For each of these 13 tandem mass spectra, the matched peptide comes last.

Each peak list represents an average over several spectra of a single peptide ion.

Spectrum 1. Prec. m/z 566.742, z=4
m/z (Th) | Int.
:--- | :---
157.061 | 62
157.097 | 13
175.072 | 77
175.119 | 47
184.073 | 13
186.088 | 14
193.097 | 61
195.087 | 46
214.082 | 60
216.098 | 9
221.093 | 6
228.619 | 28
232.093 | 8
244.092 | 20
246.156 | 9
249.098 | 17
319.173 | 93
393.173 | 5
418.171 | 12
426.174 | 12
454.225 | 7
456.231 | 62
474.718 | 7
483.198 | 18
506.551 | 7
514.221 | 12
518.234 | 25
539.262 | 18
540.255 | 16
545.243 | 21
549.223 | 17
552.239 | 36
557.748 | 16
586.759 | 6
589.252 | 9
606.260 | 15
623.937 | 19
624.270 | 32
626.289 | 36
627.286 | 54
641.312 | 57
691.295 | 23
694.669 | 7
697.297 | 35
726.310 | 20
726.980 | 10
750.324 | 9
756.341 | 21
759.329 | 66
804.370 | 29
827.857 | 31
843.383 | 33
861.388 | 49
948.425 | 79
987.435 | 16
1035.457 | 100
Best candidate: SSGYSQHGSGSGHSSGYGQHGSR
Match probability: 99%
Organism: Homo sapiens
Ion assignments:
b2-H2O 157.061
b2 175.072
y1 175.119
internal GQ 186.088
internal GY-CO 193.097
internal HG 195.087
b3-H2O 214.082
internal SQ 216.098
internal GY 221.093
y4 2+ 228.619
b3 232.093
y3 319.173
y4 456.231
y9 2+ 474.718
y16 3+ 506.551
y10 2+ 518.234
y17 3+ 552.239
y11 2+ 586.759
y19 3+ 623.937
y19 3+ M+1 624.270
y6 641.312
y22 3+ 726.310
y16-H2O 2+ 750.324
y16 2+ 759.329
y7 804.370
y17 2+ 827.857
y8-H2O 843.383
y8 861.388
y9 948.425
y10 1035.457

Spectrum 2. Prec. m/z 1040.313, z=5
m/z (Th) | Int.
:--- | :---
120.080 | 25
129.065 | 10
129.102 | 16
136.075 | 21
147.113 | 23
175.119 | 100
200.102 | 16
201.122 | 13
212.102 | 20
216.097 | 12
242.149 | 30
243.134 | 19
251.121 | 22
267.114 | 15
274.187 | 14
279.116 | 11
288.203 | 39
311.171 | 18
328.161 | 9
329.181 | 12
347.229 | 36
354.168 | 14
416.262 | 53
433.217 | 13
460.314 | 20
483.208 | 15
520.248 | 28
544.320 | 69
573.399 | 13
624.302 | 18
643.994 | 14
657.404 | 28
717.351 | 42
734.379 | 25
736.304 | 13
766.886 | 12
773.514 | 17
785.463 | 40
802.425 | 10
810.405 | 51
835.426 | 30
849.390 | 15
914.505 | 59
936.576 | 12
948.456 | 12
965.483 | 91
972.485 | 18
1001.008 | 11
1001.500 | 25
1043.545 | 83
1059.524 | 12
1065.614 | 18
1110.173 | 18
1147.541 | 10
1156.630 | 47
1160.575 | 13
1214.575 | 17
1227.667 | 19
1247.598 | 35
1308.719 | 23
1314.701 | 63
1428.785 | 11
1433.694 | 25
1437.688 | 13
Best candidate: NTKLALDLEIATYRTLLEGEESRM[Oxidation]SGEC[Carbamidomethyl]APNVSVSVSTSHTTISGGGSR
Match probability: 90%
Organism: Homo sapiens
Ion assignments:
imm Y 136.075
y1 175.119
b2 216.097
internal PNV 311.171
y5 433.217
y6 520.248
y13 2+ 624.302
y20 3+ 643.994
y15 2+ 717.351
y8 734.379
y16 2+ 766.886
y17 2+ 810.405
y9 835.426
y20 2+ 965.483
y10 972.485
y21 2+ 1001.008
y21 2+ M+1 1001.500
y11 1059.524
y12 1160.575
y13 1247.598
b13-H2O 1428.785
y15 1433.694

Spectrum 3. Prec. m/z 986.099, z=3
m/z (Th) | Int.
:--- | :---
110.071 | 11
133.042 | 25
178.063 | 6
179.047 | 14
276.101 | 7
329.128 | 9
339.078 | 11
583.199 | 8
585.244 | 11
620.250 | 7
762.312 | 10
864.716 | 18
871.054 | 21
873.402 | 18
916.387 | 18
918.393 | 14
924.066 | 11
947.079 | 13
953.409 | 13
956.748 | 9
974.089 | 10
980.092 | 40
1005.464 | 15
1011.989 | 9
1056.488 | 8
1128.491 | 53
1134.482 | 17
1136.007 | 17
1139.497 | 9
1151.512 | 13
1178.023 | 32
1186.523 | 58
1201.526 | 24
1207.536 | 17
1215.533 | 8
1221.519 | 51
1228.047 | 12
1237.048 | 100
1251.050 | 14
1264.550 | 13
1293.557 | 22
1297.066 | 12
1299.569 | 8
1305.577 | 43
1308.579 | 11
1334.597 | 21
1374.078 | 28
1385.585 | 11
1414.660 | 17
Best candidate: VSC[Carbamidomethyl]HTTC[Carbamidomethyl]YRPTC[Carbamidomethyl]VISTC[Carbamidomethyl]PRPLC[Carbamidomethyl]C[Carbamidomethyl]A
Match probability: 90%
Ion assignments:
imm H 110.071
imm C(cam) 133.042
b3-H2O 329.128
b5 585.244
y5 620.250
b12 2+ 762.312
y7 873.402
y22 3+ 924.066
p-H2O 3+ 980.092
y9 1134.482
y18 2+ 1136.007
y19 2+ 1186.523
y10 1221.519
y20-H2O 2+ 1228.047
y20 2+ 1237.048
y21-NH3 2+ 1297.066
y21 2+ 1305.577
y11 1334.597
y22 2+ 1385.585

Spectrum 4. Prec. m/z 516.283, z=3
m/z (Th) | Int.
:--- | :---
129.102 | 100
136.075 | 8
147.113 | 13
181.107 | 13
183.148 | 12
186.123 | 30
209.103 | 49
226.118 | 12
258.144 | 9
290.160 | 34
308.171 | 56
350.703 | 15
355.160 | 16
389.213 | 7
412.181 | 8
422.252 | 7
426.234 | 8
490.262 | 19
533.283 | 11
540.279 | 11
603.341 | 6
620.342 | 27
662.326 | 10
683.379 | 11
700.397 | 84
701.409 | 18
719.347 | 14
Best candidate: HAVPQEGKPITNQK
Match probability: 99%
Organism: Homo sapiens
Ion assignments:
y1-H2O 129.102
y1 147.113
a2 181.107
internal GK 186.123
b2 209.103
internal PQ 226.118
y2-NH3 258.144
b3-H2O 290.160
b3 308.171
y6 2+ 350.703
internal PQE 355.160
y3 389.213
internal PQEG 412.181
internal PITN 426.234
y4 490.262
b5 533.283
internal PQEGK 540.279
y5 603.341
y11 2+ 620.342
b6 662.326
y6 700.397
y6 M+1 701.409
b7 719.347

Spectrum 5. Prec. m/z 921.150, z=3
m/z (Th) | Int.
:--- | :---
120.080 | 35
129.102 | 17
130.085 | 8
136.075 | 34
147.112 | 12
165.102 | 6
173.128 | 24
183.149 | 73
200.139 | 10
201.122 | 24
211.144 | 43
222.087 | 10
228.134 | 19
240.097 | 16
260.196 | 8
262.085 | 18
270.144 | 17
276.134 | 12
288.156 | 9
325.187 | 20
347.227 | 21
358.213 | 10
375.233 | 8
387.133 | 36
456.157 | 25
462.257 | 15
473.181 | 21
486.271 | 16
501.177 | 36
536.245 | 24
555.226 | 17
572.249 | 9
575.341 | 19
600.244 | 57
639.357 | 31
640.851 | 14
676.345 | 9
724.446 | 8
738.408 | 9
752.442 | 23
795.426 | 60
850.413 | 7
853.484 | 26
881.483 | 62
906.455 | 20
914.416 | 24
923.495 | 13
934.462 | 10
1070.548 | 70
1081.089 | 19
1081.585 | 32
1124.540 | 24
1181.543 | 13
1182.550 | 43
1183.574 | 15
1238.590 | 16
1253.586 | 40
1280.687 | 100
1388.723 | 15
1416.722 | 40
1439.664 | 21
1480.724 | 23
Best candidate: QQMNVGTRPINLEPIFQGYIDSLK
Match probability: 90%
Organism: Homo sapiens
Ion assignments:
imm F 120.080
y1-H2O 129.102
y1-NH3 130.085
imm Y 136.075
y1 147.112
b2-NH3 240.097
y2 260.196
internal PIN 325.187
y3 347.227
internal PIF 358.213
y4 462.257
internal PIFQ 486.271
y5 575.341
y11 2+ 640.851
y6 738.408
y7 795.426
y8-NH3 906.455
y8 923.495
y9 1070.548
y19 2+ 1081.089
y19 2+ M+1 1081.585
y11 1280.687

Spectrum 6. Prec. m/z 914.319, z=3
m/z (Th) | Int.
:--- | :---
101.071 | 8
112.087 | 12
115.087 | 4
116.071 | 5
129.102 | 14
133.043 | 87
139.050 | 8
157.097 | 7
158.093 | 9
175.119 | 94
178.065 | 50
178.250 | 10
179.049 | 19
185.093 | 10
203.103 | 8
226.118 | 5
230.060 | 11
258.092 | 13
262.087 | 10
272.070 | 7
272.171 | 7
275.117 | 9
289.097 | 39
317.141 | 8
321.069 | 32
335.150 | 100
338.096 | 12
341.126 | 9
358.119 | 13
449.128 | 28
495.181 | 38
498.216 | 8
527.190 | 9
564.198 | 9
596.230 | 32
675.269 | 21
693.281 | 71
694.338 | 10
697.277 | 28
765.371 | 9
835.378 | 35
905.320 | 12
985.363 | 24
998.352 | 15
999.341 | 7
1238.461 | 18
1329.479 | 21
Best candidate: GQDLC[Carbamidomethyl]QETC[Carbamidomethyl]C[Carbamidomethyl]C[Carbamidomethyl]PSC[Carbamidomethyl]C[Carbamidomethyl]QTTC[Carbamidomethyl]C[Carbamidomethyl]R
Match probability: 90%
Organism: Homo sapiens
Ion assignments:
imm Q 101.071
imm R-NH3 112.087
imm C(cam) 133.043
a2 158.093
y1 175.119
y2-H2O 317.141
y2 335.150
internal C[Carbamidomethyl]C[Carbamidomethyl]Q 449.128
y3 495.181
y8-H2O 2+ 564.198
y4 596.230
y5 697.277
y7 985.363
y10 1329.479

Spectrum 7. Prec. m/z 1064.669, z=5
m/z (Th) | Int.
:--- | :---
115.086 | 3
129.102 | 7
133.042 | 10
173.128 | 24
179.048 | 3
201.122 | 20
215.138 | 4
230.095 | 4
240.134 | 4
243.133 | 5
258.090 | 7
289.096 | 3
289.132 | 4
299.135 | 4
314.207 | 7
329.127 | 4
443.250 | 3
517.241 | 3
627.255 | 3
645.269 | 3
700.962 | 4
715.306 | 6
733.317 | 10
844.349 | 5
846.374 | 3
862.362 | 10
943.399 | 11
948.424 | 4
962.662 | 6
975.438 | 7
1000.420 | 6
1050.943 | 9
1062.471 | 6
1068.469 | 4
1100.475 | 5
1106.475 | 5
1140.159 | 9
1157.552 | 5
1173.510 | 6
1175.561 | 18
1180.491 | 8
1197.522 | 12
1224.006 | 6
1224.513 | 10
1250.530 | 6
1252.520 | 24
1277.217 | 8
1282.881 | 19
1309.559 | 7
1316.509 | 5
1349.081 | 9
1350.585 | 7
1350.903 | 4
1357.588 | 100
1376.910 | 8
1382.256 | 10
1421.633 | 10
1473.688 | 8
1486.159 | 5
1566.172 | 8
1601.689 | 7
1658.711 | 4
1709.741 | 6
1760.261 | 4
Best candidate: SLLESEDC[Carbamidomethyl]KLPSNPC[Carbamidomethyl]ATTNAC[Carbamidomethyl]EKPIGSC[Carbamidomethyl]VTNPC[Carbamidomethyl]GPRSRC[Carbamidomethyl]GPC[Carbamidomethyl]NTFGY
Match probability: 90%
Organism: Homo sapiens
Ion assignments:
imm C(cam) 133.042
a2 173.128
b2 201.122
internal LE-CO 215.138
internal PC[Carbamidomethyl]-CO 230.095
internal LE 243.133
internal PC[Carbamidomethyl] 258.090
internal C[Carbamidomethyl]K 289.132
internal PSN 299.135
b3 314.207
internal PC[Carbamidomethyl]A 329.127
b4 443.250
internal DC[Carbamidomethyl]KL 517.241
internal PSNPC[Carbamidomethyl]A 627.255
internal PC[Carbamidomethyl]ATTN 645.269
y18 3+ 700.962
y16 2+ 943.399
y17 2+ 1000.420
y18 2+ 1050.943
b9 1062.471
y19 2+ 1100.475
b10-H2O 1157.552
y31 3+ 1173.510
b10 1175.561
y20 2+ 1180.491
y21 2+ 1224.006
y21 2+ M+1 1224.513
y33 3+ 1250.530
y22 2+ 1252.520
y34 3+ 1282.881
y24-NH3 2+ 1349.081
y24 2+ 1357.588
y37 3+ 1382.256
y25 2+ 1421.633
b13 1473.688
y26 2+ 1486.159
y27 2+ 1566.172
y28 2+ 1601.689
y29 2+ 1658.711

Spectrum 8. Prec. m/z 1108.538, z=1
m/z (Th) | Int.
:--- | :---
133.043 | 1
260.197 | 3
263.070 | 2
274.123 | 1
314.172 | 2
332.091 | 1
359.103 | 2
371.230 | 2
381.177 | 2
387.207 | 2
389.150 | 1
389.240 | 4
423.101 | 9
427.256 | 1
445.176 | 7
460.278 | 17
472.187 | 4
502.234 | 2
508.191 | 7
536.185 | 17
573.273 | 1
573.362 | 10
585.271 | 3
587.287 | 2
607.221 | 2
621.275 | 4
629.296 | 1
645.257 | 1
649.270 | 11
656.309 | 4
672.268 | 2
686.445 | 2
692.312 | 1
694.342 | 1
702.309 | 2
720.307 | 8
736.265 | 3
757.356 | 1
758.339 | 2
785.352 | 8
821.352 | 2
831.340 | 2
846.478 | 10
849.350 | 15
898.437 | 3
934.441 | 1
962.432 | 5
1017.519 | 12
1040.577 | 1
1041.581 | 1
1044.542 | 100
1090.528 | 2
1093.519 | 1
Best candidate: M[Oxidation]DC[Carbamidomethyl]IIAEIK
Match probability: 99%
Ion assignments:
imm C(cam) 133.043
y2 260.197
b2 263.070
internal IAE 314.172
b3-CH4SO 359.103
y3-H2O 371.230
internal C[Carbamidomethyl]II 387.207
internal DC[Carbamidomethyl]I 389.150
y3 389.240
b3 423.101
internal IIAE 427.256
y4 460.278
b4-CH4SO 472.187
internal DC[Carbamidomethyl]II 502.234
a4 508.191
b4 536.185
y5 573.362
b5-CH4SO 585.271
a5 621.275
b5 649.270
b6-CH4SO 656.309
y6 686.445
a6 692.312
b6 720.307
b7-CH4SO 785.352
a7 821.352
b7-H2O 831.340
y7 846.478
b7 849.350
b8-CH4SO 898.437
a8 934.441
b8 962.432
p-CH4SO 1044.542
p-H2O 1090.528

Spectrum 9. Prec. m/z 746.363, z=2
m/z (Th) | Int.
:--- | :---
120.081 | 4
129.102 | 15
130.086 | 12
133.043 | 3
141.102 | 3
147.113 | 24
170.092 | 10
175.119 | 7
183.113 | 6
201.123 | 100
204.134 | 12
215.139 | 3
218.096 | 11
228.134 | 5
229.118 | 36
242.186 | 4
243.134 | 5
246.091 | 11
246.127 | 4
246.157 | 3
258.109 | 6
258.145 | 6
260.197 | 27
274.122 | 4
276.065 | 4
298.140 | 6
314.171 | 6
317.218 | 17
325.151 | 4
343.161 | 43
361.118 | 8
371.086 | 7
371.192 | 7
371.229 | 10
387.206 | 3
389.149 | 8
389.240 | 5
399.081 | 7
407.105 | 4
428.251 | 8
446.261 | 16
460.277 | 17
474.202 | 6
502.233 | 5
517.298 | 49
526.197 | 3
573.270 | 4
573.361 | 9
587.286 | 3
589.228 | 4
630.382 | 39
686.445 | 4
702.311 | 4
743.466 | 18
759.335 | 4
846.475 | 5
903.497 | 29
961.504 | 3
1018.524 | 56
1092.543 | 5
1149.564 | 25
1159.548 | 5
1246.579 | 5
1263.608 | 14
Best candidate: DLNMDC[Carbamidomethyl]IVAEIKA
Match probability: 99%
Organism: Homo sapiens
Ion assignments:
imm C(cam) 133.043
a2 201.123
internal EI-CO 215.139
internal NM-CO 218.096
internal LN 228.134
b2 229.118
internal IK 242.186
internal EI 243.134
internal NM 246.091
internal C[Carbamidomethyl]I-CO 246.127
internal C[Carbamidomethyl]I 274.122
internal DC[Carbamidomethyl] 276.065
internal AEI 314.171
b3-H2O 325.151
b3 343.161
internal NMD 361.118
internal EIK 371.229
internal DC[Carbamidomethyl]I 389.149
internal MDC[Carbamidomethyl] 407.105
y4 460.277
b4 474.202
b5 589.228
y6 630.382
y7 743.466
y8 903.497
y9 1018.524
y10 1149.564
y11-NH3 1246.579
y11 1263.608

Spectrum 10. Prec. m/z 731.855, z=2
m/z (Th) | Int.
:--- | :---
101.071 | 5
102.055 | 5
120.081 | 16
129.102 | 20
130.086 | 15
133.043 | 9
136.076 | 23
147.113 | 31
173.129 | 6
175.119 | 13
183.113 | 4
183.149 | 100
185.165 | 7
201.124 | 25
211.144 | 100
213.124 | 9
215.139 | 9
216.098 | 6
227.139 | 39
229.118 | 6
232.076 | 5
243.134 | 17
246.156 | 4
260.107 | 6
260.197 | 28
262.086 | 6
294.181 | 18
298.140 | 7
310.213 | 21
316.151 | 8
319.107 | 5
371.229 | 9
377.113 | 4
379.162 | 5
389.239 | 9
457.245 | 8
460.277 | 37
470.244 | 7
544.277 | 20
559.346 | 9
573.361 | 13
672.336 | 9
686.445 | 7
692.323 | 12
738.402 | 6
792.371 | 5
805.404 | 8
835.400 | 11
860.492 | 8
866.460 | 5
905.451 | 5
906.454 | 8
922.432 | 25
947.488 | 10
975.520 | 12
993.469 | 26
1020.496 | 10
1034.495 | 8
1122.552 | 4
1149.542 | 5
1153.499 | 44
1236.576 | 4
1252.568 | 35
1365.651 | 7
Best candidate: PLVC[Carbamidomethyl]ASYQSYFK
Match probability: 99%
Organism: Homo sapiens
Ion assignments:
imm Q 101.071
imm F 120.081
y1-H2O 129.102
y1-NH3 130.086
imm C(cam) 133.043
imm Y 136.076
y1 147.113
a2 183.149
b2 211.144
internal QS 216.098
internal C[Carbamidomethyl]A 232.076
internal VC[Carbamidomethyl] 260.107
y2 294.181
b3 310.213
internal C[Carbamidomethyl]AS 319.107
internal SYQ 379.162
y3 457.245
b4 470.244
y4 544.277
y5 672.336
y6 835.400
y7 922.432
y8 993.469
y9 1153.499
y10 1252.568
y11 1365.651

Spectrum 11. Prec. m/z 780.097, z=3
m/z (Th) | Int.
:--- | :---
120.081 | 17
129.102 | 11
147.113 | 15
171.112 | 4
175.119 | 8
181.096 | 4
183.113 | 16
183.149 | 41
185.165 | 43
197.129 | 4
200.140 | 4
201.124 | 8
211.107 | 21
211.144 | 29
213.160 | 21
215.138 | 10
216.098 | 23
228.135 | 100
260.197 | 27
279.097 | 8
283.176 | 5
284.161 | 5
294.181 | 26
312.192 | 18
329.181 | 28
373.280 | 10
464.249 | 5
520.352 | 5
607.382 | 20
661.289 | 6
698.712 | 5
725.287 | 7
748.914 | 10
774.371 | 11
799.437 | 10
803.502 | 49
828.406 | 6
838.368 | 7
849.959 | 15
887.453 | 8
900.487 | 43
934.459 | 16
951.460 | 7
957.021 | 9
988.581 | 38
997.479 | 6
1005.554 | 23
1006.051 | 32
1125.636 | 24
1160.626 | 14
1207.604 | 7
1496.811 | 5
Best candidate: INTPLTTTSGNLHGQPVSFLLK
Match probability: 99%
Organism: Homo sapiens
Ion assignments:
imm F 120.081
y1-H2O 129.102
y1 147.113
internal PL-CO 183.149
internal PV 197.129
a2 200.140
b2-NH3 211.107
internal PL 211.144
internal LT 215.138
internal NT 216.098
b2 228.135
y2 260.197
internal PVS 284.161
internal TPL-H2O 294.181
internal TPL 312.192
b3 329.181
y3 373.280
y4 520.352
y5 607.382
y14 2+ 748.914
y15 2+ 799.437
y7 803.502
y16 2+ 849.959
y17 2+ 900.487
y18 2+ 957.021
y9 988.581
y19 2+ 1005.554
y19 2+ M+1 1006.051
y10 1125.636
y14 1496.811

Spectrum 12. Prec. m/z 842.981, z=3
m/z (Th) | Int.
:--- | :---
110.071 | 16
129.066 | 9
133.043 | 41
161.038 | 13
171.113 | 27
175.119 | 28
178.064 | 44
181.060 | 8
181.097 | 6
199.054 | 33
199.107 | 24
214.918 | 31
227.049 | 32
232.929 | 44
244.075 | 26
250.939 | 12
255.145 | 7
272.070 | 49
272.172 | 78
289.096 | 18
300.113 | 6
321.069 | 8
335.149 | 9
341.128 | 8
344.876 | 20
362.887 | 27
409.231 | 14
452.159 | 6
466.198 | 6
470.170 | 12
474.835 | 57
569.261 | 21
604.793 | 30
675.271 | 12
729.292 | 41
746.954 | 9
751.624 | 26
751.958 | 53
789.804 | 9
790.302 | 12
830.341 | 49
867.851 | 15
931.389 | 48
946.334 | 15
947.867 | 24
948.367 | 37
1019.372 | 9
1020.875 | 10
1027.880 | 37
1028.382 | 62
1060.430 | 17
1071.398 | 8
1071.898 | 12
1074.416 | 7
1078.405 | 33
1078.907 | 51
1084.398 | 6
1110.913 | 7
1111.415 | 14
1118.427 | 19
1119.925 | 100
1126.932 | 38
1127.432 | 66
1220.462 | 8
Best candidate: C[Carbamidomethyl]QPTC[Carbamidomethyl]C[Carbamidomethyl]RPSC[Carbamidomethyl]C[Carbamidomethyl]ETTC[Carbamidomethyl]C[Carbamidomethyl]HPR
Match probability: 99%
Organism: Homo sapiens
Ion assignments:
imm H 110.071
a1 133.043
y1 175.119
y2-NH3 255.145
b2-NH3 272.070
y2 272.172
b2 289.096
y3 409.231
y7 2+ 466.198
b4-NH3 470.170
y4 569.261
internal PTC[Carbamidomethyl]C[Carbamidomethyl]R 675.271
y5 729.292
y17 3+ 746.954
y6 830.341
y7 931.389
b7-NH3 946.334
y15 2+ 1020.875
y16 2+ 1071.398
y16 2+ M+1 1071.898
y17-H2O 2+ 1110.913
y17-NH3 2+ 1111.415
y17 2+ 1119.925
y9 1220.462

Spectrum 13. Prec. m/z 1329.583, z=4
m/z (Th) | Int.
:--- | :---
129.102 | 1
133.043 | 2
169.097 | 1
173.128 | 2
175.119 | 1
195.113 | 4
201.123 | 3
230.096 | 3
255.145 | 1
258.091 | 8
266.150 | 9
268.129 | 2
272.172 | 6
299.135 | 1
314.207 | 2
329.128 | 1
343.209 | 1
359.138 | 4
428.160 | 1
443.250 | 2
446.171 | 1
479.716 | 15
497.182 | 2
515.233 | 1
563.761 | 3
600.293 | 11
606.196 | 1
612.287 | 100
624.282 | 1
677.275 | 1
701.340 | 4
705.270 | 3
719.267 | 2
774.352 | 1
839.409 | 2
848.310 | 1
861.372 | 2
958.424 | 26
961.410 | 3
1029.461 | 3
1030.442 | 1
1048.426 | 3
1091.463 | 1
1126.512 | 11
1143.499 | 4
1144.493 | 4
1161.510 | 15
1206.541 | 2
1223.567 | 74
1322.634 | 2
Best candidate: SLLESEDC[Carbamidomethyl]NLPSNPC[Carbamidomethyl]ATTNAC[Carbamidomethyl]SKPIGPC[Carbamidomethyl]LSNPC[Carbamidomethyl]TSC[Carbamidomethyl]VPPAPC[Carbamidomethyl]TPC[Carbamidomethyl]APR
Match probability: 90%
Organism: Homo sapiens
Ion assignments:
imm C(cam) 133.043
internal PA 169.097
a2 173.128
y1 175.119
internal PP 195.113
b2 201.123
internal PC[Carbamidomethyl]-CO 230.096
y2-NH3 255.145
internal PC[Carbamidomethyl] 258.091
internal PPA 266.150
y2 272.172
internal PSN 299.135
b3 314.207
internal PC[Carbamidomethyl]A 329.128
y3 343.209
internal PC[Carbamidomethyl]T 359.138
b4 443.250
internal PC[Carbamidomethyl]TS 446.171
y8 2+ 479.716
y9 2+ 515.233
y10 2+ 563.761
y5 600.293
internal PC[Carbamidomethyl]TSC[Carbamidomethyl] 606.196
y11 2+ 612.287
internal PPAPC[Carbamidomethyl]T 624.282
y6 701.340
internal PC[Carbamidomethyl]TSC[Carbamidomethyl]V 705.270
b7 774.352
y7 861.372
y8 958.424
y9 1029.461
b9 1048.426
y10 1126.512
b10-H2O 1143.499
b10-NH3 1144.493
b10 1161.510
y11-NH3 1206.541
y11 1223.567
y12 1322.634

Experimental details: In terms of species, the sample is from Homo sapiens. These are HCD spectra.